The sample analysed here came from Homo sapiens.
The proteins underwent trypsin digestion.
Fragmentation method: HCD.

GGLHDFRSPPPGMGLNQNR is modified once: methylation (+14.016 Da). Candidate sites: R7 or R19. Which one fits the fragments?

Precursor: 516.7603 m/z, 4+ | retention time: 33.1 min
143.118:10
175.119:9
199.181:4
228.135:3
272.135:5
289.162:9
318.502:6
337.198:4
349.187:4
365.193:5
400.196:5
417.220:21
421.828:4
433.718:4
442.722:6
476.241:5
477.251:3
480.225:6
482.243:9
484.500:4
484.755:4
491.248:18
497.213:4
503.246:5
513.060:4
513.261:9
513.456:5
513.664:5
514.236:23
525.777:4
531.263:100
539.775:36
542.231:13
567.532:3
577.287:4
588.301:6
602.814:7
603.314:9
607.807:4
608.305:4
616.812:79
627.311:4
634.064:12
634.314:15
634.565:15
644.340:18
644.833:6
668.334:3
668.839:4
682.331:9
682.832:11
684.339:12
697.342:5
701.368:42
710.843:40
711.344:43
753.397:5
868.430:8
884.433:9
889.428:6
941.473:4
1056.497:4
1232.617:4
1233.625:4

Looking at y(4) at 531.263, b(12)²⁺ at 616.812 and y(6) at 701.368, the match is with R7, not with R19. R7 bears the modification, and the peptide is GGLHDFR(me)SPPPGMGLNQNR.

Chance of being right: 0.99
Fragment assignments:
175.119: y(1)
289.162: y(2)
417.220: y(3)
531.263: y(4)
701.368: y(6)
889.428: y(8)
634.314: y(12)²⁺
228.135: b(3)
365.193: b(4)
480.225: b(5)
884.433: b(8)
442.722: b(8)²⁺
491.248: b(9)²⁺
539.775: b(10)²⁺
588.301: b(11)²⁺
1232.617: b(12)
616.812: b(12)²⁺
682.331: b(13)²⁺
710.843: b(14)²⁺
272.135: y(2)-NH3
400.196: y(3)-NH3
514.236: y(4)-NH3
684.339: y(6)-NH3
433.718: b(8)-H2O²⁺
482.243: b(9)-H2O²⁺
607.807: b(12)-H2O²⁺
337.198: a(4)
349.187: int. PPPG
608.305: b(12)-H2O²⁺ 13C
682.832: b(13)²⁺ 13C
711.344: b(14)²⁺ 13C
1233.625: b(12) 13C